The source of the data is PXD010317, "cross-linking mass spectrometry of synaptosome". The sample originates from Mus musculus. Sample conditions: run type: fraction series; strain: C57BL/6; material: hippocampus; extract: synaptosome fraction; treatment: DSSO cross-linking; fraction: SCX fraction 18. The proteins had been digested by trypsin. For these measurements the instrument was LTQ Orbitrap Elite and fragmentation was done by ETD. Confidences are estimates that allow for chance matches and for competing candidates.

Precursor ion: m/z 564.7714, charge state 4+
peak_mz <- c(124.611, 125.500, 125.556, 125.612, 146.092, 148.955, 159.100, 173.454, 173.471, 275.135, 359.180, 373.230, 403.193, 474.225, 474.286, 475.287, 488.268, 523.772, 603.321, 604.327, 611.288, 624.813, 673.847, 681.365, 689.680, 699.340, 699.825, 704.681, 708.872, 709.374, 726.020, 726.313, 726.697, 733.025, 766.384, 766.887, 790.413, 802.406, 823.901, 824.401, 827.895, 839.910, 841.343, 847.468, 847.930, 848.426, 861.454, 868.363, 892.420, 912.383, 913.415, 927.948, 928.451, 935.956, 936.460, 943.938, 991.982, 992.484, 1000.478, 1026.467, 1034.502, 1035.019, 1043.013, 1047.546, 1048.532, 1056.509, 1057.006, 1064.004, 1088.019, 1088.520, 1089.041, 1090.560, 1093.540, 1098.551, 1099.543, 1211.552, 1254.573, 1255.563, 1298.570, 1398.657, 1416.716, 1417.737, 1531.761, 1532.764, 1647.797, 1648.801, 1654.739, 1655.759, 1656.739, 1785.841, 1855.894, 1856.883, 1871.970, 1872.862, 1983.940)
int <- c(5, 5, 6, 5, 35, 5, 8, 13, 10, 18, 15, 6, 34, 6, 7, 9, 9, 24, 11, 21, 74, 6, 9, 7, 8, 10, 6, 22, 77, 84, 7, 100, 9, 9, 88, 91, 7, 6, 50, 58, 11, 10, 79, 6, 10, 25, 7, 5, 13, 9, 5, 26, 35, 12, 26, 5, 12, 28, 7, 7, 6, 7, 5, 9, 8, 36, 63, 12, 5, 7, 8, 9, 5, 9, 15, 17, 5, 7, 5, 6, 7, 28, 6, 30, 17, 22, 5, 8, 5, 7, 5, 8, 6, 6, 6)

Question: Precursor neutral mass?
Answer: 2255.056 Da = 4 × (m/z − 1.00728).

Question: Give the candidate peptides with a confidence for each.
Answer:
  QEQAHDDAIWSVAWETNKK [0.99]

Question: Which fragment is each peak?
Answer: {"146.09": "c1", "275.14": "c2", "373.23": "z3", "403.19": "c3", "474.23": "c4", "474.29": "z4", "475.29": "z4+H", "523.77": "z9(2+)", "603.32": "z5", "604.33": "z5+H", "611.29": "c5", "704.68": "z18(3+)", "708.87": "z12(2+)", "709.37": "z12(2+) iso1", "726.31": "c6", "766.38": "z13(2+)", "766.89": "z13(2+) iso1", "790.41": "z6+H", "823.90": "z14(2+)", "824.40": "z14(2+) iso1", "827.90": "c14(2+)", "841.34": "c7", "892.42": "c15(2+)", "912.38": "c8", "927.95": "z16(2+)", "928.45": "z16(2+) iso1", "991.98": "z17(2+)", "1047.55": "z9+H", "1056.51": "z18(2+)", "1057.01": "z18(2+) iso1", "1064.00": "c18(2+)", "1211.55": "c10", "1298.57": "c11", "1416.72": "z12", "1531.76": "z13", "1532.76": "z13+H", "1647.80": "z14+H", "1648.80": "z14+H iso1", "1654.74": "c14", "1855.89": "z16+H", "1856.88": "z16+H iso1"}